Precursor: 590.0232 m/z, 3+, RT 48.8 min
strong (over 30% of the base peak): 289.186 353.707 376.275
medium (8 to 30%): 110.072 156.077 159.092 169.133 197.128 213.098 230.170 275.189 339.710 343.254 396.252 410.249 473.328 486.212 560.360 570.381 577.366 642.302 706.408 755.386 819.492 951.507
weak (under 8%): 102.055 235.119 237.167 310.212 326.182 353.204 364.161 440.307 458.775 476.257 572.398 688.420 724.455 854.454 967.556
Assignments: 376.275 y1 +K(tmt), 473.328 y2 +P, 237.167 y2++, 560.360 y3 +S, 688.420 y4 +Q, 343.254 b1 +(tmt)-L, 570.381 b3 +LN, 724.455 b5 +PG, 967.556 b7 +WG, 159.092 immonium W, 230.170 tag ion
Assignment: (tmt)-LLNPGWGLQSPK(tmt) [confident, 99%]
Formula: C77[13C]8H136N18[15N]2O20
Error: +1.6 ppm
Bonds covered: 8 of 11
Protein: Glycosyltransferase family 2 protein (E8L03_01830, A0ABX6NAX8)
Protein's organism: Oceanidesulfovibrio marinus
Order not shown by the fragments: L2-N3, P4-G5, W6-G7

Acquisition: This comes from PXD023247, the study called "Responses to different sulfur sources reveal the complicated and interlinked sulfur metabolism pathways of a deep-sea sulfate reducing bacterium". The specimen is from Oceanidesulfovibrio marinus. The sample: run type: fraction series; strain: CS1; material: cells. The proteins had been digested by trypsin. The mass spectrometer used was Q Exactive Plus, with HCD as the fragmentation method.